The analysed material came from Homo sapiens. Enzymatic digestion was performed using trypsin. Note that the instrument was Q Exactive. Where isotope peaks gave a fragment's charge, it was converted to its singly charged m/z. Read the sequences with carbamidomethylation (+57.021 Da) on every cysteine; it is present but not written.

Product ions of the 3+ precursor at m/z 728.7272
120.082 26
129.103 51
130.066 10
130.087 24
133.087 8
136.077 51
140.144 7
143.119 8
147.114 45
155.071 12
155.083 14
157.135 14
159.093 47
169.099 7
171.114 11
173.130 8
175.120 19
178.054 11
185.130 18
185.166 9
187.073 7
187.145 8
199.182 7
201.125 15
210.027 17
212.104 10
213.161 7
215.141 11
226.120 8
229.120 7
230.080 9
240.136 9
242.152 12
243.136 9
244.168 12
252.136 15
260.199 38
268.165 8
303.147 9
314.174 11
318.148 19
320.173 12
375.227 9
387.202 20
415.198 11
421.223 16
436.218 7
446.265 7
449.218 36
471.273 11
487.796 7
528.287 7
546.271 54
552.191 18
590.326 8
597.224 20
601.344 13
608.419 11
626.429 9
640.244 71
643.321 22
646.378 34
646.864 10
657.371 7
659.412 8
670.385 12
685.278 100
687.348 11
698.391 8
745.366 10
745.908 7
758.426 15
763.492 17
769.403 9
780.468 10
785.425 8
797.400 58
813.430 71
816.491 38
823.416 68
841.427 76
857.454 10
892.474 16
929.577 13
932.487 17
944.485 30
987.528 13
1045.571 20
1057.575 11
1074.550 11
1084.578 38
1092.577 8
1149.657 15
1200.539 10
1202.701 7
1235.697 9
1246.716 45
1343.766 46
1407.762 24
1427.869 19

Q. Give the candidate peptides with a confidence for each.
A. YREPPPTPPGYLGISLADLK
Match confidence: 99%

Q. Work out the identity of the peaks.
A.
* 147.114 = y1
* 260.199 = y2
* 375.227 = y3
* 446.265 = y4
* 646.378 = y6
* 816.491 = y8
* 929.577 = y9
* 1149.657 = y11
* 1246.716 = y12
* 1343.766 = y13
* 320.173 = b2
* 449.218 = b3
* 546.271 = b4
* 643.321 = b5
* 841.427 = b7
* 813.430 = b15++
* 129.103 = y1-H2O
* 130.087 = y1-NH3
* 303.147 = b2-NH3
* 823.416 = b7-H2O
* 1074.550 = b10-H2O
* 421.223 = a3
* 252.136 = internal-PPG
* 318.148 = internal-PGY
* 415.198 = internal-PPGY
* 528.287 = internal-PPGYL
* 136.077 = imm Y

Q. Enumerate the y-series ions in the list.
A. y1, y2, y3, y4, y6, y8, y9, y11, y12 and y13.